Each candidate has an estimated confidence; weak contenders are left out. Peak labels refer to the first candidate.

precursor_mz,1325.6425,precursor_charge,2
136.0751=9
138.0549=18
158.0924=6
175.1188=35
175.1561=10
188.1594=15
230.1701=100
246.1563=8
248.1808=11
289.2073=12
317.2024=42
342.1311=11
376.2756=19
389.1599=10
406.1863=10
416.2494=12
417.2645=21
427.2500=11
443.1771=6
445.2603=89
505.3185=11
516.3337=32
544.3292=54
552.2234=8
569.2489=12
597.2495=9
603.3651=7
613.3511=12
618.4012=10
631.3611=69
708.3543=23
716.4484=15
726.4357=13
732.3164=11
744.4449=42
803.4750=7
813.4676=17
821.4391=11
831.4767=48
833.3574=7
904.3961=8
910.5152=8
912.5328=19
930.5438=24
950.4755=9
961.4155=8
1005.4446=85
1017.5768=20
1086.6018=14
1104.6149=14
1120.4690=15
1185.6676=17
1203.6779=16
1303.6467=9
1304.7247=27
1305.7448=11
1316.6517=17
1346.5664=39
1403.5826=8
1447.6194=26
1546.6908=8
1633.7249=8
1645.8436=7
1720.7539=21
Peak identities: 230.1701 = intact tag; 445.2603 = b2; 1005.4446 = y8; 631.3611 = b4; 544.3292 = b3; 831.4767 = b6; 317.2024 = b1; 744.4449 = b5; 1346.5664 = y11; 175.1188 = y1; 516.3337 = a3; 1304.7247 = b11; 1447.6194 = y12; 930.5438 = b7; 1720.7539 = y15; 417.2645 = a2; 1017.5768 = b8; 912.5328 = b7-H2O; 813.4676 = b6-H2O; 1185.6676 = b10-H2O; 1316.6517 = precursor-H2O++; 1203.6779 = b10; 1120.4690 = y9; 716.4484 = a5; 1104.6149 = b9; 1086.6018 = b9-H2O; 726.4357 = b5-H2O; 289.2073 = a1; 613.3511 = b4-H2O; 569.2489 = y4; 342.1311 = PED internal; 427.2500 = b2-H2O; 732.3164 = y5; 389.1599 = y3-NH3; 406.1863 = y3; 136.0751 = Y immonium; 1633.7249 = y14; 246.1563 = y2; 904.3961 = y7; 552.2234 = y4-NH3; 1546.6908 = y13; 603.3651 = a4; 833.3574 = y6; 1645.8436 = b14; 443.1771 = TPED internal; 158.0924 = y1-NH3
Peptide call: [TMT6plex]-SQVSLSVSSVTPEDTATYYC[Carbamidomethyl]AR, 99%
Elemental formula: C110[13C]4H181N28[15N]O41S; Calculated mass: 2649.2795 Da; Mass error: -3.4 ppm; Share of listed intensity explained: 84%; Bonds covered: 20 of 21; Order not shown by the fragments: P12-E13

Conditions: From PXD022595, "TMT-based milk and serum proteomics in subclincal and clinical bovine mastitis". The sample is from Bos taurus. Sample details: material: serum. Protein digestion was performed with trypsin. Measured on Q Exactive.